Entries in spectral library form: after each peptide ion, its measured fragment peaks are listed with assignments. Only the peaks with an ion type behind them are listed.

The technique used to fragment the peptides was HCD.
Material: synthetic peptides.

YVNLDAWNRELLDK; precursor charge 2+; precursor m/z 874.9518
129.102/14% y1-H2O, 130.086/7% y1-NH3, 136.075/7% immonium Y, 147.113/56% y1, 235.144/19% a2, 262.140/63% y2, 263.139/15% b2, 343.161/7% int(NLD)
375.225/31% y3, 377.183/32% b3, 462.269/9% a4, 488.309/19% y4, 490.266/12% b4, 572.809/14% y9++, 605.292/48% b5, 617.355/7% y5
631.304/19% b10++, 676.331/8% b6, 686.860/8% y11++, 687.842/15% b11++, 743.886/68% y12++, 801.900/37% b13++, 865.952/53% p-H2O++, 866.441/100% p-NH3++
887.493/13% y7, 1073.567/17% y8, 1144.610/60% y9, 1241.615/8% y10-H2O, 1259.644/24% y10, 1261.597/16% b10, 1374.683/31% b11, 1486.771/12% y12
1487.766/54% b12, 1602.785/52% b13
Estimated probability: 99%